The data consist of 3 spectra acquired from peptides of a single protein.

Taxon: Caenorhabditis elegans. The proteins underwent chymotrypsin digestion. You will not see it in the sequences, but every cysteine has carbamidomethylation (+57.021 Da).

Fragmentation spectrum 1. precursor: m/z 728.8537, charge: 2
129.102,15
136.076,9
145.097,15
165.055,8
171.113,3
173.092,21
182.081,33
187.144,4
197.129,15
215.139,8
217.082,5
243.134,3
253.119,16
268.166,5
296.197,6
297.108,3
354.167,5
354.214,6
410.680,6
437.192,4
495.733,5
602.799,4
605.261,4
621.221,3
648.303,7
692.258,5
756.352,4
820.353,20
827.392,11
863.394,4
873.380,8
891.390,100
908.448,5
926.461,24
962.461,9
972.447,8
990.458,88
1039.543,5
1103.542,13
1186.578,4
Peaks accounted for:
m/z 182.081: y1 +Y
m/z 253.119: y2 +A
m/z 354.167: y3 +T
m/z 648.303: b6
m/z 820.353: b8 +GD
m/z 410.680: b8^2
m/z 891.390: b9 +A
m/z 990.458: b10 +V
m/z 495.733: b10^2
m/z 1103.542: b11 +I
m/z 602.799: b12^2 +T
m/z 354.214: b4-CH4SO
m/z 756.352: b8-CH4SO
m/z 827.392: b9-CH4SO
m/z 873.380: b9-H2O
m/z 437.192: b9-H2O^2
m/z 926.461: b10-CH4SO
m/z 972.447: b10-H2O
m/z 1039.543: b11-CH4SO
m/z 1186.578: b12-H2O
m/z 863.394: a9
m/z 962.461: a10
m/z 145.097: internal TA-CO
m/z 171.113: internal AV
m/z 173.092: internal TA
m/z 187.144: internal IT-CO
m/z 197.129: internal IT-H2O
m/z 215.139: internal IT
m/z 136.076: imm(Y)
Matches:
#1 KAAM[Oxidation]TEGDAVITAY [near certain]

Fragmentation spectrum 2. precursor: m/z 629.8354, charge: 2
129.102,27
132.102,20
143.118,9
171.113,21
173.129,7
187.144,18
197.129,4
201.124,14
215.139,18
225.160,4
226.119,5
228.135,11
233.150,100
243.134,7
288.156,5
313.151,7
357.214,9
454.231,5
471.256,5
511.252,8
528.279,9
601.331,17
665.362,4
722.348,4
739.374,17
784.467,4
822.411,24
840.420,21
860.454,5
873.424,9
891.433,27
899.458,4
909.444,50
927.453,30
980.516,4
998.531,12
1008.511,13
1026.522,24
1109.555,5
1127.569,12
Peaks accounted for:
m/z 132.102: y1 +L
m/z 233.150: y2 +T
m/z 357.214: b3 +KLD
m/z 471.256: b4 +N
m/z 528.279: b5 +G
m/z 739.374: b7 +PN
m/z 840.420: b8 +T
m/z 927.453: b9 +S
m/z 1026.522: b10 +V
m/z 1127.569: b11 +T
m/z 215.139: y2-H2O
m/z 225.160: b2-NH3
m/z 454.231: b4-NH3
m/z 511.252: b5-NH3
m/z 722.348: b7-NH3
m/z 822.411: b8-H2O
m/z 909.444: b9-H2O
m/z 1008.511: b10-H2O
m/z 1109.555: b11-H2O
m/z 899.458: a9
m/z 998.531: a10
m/z 173.129: internal VT-CO
m/z 201.124: internal VT
m/z 288.156: internal TSV
m/z 313.151: internal PNT
Matches:
#1 KLDNGPNTSVTL [near certain]

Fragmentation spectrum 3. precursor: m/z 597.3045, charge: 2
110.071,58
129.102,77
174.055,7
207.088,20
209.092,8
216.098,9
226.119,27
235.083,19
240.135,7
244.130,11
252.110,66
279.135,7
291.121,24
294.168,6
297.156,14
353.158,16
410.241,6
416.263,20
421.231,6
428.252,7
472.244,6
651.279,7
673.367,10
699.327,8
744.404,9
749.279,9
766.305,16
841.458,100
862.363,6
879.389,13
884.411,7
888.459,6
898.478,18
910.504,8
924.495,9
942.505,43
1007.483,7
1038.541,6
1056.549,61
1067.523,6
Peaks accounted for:
m/z 416.263: y4
m/z 673.367: y6 +QE
m/z 744.404: y7 +A
m/z 841.458: y8 +P
m/z 421.231: y8^2
m/z 942.505: y9 +T
m/z 1056.549: y10 +N
m/z 252.110: b2 +HN
m/z 353.158: b3 +T
m/z 924.495: y9-H2O
m/z 1038.541: y10-H2O
m/z 235.083: b2-NH3
m/z 216.098: internal NT
m/z 297.156: internal PAQ
m/z 110.071: imm(H)
Matches:
#1 HNTPAQEIRGA [near certain]

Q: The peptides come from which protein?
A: Probable pyruvate dehydrogenase E1 component subunit alpha, mitochondrial (pdha-1, P52899).

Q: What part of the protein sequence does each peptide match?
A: KLDNGPNTSVTL (39-50), KAAMTEGDAVITAY (99-112), HNTPAQEIRGA (364-374).

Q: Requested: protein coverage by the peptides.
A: Covered residues: 37/397 (9%).